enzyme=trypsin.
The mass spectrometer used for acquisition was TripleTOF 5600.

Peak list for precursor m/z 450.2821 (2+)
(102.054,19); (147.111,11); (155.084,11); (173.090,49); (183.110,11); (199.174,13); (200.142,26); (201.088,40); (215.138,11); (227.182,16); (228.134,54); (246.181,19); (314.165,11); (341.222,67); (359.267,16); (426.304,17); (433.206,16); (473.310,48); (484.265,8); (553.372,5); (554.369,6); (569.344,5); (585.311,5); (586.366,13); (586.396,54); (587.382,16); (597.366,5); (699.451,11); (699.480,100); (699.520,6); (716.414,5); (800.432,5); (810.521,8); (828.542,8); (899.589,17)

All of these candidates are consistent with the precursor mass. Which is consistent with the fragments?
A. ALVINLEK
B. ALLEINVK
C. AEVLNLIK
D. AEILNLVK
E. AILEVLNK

D, namely AEILNLVK. Match counts for b and y ions: 1 for A, 3 for B, 3 for C, 7 for D and 2 for E.

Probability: 99%
Marked peaks: 699.480 is y6, 341.222 is internal ILN, 228.134 is internal LN, 586.396 is y5, 173.090 is a2, 473.310 is y4, 201.088 is b2, 200.142 is internal LN-CO, 246.181 is y2, 102.054 is immonium E, 359.267 is y3, 147.111 is y1, 810.521 is y7-H2O